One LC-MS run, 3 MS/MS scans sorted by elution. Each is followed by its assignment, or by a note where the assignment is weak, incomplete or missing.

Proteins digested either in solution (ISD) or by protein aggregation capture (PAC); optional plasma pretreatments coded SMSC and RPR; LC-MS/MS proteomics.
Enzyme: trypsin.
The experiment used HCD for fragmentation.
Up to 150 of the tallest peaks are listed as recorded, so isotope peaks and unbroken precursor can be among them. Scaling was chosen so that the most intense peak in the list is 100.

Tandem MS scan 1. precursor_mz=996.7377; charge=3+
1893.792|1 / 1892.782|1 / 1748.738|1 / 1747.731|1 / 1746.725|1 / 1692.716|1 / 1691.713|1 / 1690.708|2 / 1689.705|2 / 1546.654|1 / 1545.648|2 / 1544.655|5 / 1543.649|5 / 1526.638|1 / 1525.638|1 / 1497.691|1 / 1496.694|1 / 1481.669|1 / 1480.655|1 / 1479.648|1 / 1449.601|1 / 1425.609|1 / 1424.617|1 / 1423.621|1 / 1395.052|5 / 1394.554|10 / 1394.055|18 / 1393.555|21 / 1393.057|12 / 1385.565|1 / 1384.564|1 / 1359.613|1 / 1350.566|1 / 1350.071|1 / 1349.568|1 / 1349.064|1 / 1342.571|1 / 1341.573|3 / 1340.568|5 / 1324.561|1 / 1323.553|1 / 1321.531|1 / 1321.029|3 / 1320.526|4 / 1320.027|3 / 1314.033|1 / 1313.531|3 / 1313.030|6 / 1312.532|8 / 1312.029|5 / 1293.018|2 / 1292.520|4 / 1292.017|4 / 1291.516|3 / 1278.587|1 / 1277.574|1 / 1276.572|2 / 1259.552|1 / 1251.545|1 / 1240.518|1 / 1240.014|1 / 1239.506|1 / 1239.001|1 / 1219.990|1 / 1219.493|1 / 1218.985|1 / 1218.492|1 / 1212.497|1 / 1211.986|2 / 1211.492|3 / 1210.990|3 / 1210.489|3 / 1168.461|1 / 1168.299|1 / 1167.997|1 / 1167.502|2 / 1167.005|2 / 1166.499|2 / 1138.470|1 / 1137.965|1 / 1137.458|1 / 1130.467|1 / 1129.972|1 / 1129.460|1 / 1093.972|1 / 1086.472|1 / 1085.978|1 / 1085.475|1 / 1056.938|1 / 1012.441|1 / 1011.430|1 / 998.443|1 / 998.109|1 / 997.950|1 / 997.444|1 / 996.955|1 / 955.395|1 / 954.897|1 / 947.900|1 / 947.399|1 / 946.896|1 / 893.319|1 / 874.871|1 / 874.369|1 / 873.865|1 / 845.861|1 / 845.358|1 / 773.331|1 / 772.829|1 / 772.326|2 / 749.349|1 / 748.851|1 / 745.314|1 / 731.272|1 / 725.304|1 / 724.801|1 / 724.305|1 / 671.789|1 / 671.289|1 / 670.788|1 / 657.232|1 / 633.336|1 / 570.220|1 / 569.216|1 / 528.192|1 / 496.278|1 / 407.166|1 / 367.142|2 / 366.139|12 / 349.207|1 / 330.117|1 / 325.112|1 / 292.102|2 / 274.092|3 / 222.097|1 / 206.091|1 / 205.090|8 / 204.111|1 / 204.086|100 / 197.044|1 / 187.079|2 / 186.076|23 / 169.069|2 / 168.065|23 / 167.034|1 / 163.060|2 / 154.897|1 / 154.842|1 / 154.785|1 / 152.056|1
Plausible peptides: no reliable match

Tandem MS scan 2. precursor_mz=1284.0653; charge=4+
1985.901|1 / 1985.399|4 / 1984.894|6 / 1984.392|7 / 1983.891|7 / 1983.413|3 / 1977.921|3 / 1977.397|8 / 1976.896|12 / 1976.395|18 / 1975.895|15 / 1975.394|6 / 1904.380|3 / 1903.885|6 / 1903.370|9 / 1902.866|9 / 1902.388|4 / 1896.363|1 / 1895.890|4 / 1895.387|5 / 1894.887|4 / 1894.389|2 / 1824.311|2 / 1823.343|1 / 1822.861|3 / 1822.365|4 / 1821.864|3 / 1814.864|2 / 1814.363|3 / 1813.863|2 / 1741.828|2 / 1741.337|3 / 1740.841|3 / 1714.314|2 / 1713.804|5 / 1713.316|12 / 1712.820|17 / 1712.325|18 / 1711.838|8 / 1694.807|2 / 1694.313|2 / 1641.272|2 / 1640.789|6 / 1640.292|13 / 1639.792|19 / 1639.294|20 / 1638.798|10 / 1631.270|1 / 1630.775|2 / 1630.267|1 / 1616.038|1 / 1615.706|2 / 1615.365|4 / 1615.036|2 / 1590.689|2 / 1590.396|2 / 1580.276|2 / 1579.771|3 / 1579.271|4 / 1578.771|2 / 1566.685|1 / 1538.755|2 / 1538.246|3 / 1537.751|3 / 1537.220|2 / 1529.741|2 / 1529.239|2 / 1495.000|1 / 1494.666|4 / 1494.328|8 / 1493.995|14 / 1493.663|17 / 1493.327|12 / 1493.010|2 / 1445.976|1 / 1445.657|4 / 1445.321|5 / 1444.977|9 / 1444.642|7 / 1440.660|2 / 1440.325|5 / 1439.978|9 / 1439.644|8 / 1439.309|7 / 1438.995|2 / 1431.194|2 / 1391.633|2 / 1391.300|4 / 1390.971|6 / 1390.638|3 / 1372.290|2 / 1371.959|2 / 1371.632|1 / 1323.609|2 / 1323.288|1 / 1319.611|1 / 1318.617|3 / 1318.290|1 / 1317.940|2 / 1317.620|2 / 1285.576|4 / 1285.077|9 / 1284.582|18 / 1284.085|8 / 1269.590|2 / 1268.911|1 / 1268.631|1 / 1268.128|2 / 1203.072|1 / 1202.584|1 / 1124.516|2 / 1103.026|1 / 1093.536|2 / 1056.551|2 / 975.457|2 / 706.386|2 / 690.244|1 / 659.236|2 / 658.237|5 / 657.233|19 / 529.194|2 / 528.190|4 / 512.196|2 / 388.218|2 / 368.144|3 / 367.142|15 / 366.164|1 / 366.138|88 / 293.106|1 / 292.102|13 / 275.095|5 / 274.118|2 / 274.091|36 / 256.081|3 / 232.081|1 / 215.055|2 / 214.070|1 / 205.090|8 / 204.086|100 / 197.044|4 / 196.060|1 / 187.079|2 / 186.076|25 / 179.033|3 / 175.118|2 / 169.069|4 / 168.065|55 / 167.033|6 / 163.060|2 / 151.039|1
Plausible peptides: no reliable match

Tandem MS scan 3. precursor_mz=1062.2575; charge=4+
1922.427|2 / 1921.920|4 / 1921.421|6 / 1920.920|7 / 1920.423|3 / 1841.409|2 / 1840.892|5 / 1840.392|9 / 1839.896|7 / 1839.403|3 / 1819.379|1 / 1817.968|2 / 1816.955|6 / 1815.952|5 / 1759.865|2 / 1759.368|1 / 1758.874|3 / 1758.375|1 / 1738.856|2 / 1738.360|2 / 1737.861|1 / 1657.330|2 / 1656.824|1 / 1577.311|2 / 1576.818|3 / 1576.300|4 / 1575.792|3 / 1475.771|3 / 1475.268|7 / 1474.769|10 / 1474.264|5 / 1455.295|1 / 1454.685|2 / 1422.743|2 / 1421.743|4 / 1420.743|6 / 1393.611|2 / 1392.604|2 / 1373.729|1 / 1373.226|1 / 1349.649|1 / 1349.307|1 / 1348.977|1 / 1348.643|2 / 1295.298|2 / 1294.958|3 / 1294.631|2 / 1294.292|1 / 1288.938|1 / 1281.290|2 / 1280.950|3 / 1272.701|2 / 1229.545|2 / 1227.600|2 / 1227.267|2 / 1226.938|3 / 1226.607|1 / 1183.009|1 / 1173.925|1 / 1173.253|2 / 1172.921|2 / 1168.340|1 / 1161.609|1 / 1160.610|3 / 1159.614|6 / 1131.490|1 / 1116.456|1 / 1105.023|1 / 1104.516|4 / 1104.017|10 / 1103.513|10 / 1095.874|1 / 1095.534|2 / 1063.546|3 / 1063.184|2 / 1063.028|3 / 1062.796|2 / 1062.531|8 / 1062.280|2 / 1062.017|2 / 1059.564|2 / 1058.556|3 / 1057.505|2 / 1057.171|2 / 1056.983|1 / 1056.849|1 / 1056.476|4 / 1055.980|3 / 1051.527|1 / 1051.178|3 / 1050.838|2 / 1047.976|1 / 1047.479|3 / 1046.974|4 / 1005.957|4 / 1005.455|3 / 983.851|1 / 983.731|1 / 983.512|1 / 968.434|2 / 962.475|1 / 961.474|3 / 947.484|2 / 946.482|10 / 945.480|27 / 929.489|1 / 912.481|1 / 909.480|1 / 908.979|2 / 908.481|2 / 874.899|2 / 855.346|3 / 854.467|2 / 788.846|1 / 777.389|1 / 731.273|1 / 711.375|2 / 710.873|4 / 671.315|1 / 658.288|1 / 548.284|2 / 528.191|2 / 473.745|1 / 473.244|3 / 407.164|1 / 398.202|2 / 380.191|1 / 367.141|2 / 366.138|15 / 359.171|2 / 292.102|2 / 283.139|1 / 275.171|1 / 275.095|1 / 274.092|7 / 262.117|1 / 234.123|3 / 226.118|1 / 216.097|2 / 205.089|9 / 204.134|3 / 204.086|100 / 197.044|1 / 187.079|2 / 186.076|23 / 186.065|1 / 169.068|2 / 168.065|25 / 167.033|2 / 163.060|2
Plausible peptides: no reliable match